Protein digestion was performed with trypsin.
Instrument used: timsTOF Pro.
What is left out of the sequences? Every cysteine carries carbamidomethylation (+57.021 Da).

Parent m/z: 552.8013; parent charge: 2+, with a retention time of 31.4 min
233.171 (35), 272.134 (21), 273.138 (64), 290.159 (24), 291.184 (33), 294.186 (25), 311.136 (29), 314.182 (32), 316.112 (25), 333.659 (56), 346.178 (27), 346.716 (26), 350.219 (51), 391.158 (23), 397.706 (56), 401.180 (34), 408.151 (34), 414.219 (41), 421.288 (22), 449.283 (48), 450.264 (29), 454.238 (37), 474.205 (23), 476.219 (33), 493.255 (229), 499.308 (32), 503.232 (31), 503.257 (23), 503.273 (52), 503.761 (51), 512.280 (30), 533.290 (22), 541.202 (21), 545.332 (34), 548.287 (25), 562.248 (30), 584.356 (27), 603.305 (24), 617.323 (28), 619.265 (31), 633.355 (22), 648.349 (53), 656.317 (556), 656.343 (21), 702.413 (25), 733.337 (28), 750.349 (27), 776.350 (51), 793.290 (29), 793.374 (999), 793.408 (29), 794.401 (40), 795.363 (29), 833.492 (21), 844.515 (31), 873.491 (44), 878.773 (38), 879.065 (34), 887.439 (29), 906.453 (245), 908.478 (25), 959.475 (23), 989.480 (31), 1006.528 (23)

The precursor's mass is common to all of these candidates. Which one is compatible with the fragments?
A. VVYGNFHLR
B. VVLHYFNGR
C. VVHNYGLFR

B, that is, VVLHYFNGR. Compare the matched b and y ions: 2 for A, 7 for B and 2 for C.

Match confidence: high
Fragment ions:
- 346.18: y_3
- 493.26: y_4
- 656.32: y_5
- 793.37: y_6
- 906.45: y_7
- 503.27: y_8(2+)
- 449.28: b_4
- 476.22: y_4-NH3
- 776.35: y_6-NH3
- 350.22: internal VLH